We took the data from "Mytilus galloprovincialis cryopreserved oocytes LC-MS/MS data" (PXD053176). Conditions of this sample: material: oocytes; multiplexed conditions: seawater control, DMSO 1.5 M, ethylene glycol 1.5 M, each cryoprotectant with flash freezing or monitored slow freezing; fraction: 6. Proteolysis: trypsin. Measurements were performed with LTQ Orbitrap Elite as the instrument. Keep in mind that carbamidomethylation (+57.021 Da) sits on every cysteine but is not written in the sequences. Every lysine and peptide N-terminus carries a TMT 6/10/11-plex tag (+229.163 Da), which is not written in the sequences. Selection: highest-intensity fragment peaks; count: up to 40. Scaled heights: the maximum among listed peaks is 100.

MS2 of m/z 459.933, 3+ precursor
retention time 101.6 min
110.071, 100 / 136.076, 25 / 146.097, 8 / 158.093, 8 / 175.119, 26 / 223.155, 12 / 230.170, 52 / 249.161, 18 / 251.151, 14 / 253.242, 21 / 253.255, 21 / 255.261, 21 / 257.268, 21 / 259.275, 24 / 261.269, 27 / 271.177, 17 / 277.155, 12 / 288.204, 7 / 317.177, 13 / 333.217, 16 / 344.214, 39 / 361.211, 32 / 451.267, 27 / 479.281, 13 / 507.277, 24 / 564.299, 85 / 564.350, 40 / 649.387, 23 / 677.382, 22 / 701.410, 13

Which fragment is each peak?
110.071 is immonium H, 136.076 is immonium Y, 158.093 is y1-NH3, 175.119 is y1, 223.155 is internal-IH-CO, 230.170 is intact tag, 249.161 is internal-LY-CO, 251.151 is internal-IH, 271.177 is y2-NH3, 277.155 is internal-LY, 288.204 is y2, 344.214 is b1, 451.267 is y3, 479.281 is a2, 507.277 is b2, 564.299 is b3, 564.350 is y4, 649.387 is a4, 677.382 is b4, 701.410 is y5

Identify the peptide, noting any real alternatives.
{"NYGIHLYIR": "secure"}

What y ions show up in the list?
y1, y2, y3, y4 and y5.